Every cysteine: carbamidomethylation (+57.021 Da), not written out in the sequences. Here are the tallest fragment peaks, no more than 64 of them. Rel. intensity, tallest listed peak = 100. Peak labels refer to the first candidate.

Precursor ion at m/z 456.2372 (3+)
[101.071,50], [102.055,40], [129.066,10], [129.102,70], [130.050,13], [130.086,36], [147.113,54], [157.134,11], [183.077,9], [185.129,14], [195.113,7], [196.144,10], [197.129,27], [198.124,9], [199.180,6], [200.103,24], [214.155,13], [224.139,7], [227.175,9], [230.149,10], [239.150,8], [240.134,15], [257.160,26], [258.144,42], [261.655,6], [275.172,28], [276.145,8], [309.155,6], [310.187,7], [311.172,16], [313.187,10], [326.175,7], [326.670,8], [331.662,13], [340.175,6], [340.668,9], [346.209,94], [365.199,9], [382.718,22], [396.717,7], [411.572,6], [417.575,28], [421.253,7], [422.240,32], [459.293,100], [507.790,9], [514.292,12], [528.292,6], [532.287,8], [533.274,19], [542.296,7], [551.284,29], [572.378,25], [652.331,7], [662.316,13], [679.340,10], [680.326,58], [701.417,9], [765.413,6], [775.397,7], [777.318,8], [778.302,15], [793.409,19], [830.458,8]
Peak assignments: y1 147.11 | y2 275.17 | y3 346.21 | y4 459.29 | y4++ 230.15 | y5 572.38 | y6 701.42 | y7 830.46 | y1-H2O 129.10 | y1-NH3 130.09 | y2-H2O 257.16 | y2-NH3 258.14 | y9-H3PO4++ 514.29 | b2-H2O 224.14 | b3-H3PO4 311.17 | b6-H2O 777.32 | b6-NH3 778.30 | a1 101.07 | a2 214.16 | internal LA-CO 157.13 | internal LA 185.13 | internal IL-CO 199.18 | internal AQ 200.10 | internal IL 227.18 | internal LAQ 313.19 | immonium E 102.06
Best match: QLS(+79.97)KEEILAQK
Confidence: confident
Chemical formula: C56H100N15O22P
Calculated mass: 1365.6905 Da
Mass error: -0.5 ppm
Source protein: Tyrosine decarboxylase (tdc-1, Q95ZS2)
Organism: Caenorhabditis elegans
Observed mass: 1365.690 Da

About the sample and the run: Source organism: Caenorhabditis elegans. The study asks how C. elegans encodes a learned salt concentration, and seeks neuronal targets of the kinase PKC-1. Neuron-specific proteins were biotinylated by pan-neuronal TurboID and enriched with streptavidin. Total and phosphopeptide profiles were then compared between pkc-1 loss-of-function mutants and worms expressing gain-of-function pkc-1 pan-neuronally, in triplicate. Sample conditions: material: whole animals, neuronal proteins labelled by TurboID; genotype: pan-neuronal pkc-1(A160E) gain of function; pan-neuronal TurboID; time: young adult; extract: streptavidin-enriched proteins, phosphopeptides. Enzyme: trypsin. These are HCD spectra acquired on Q Exactive HF.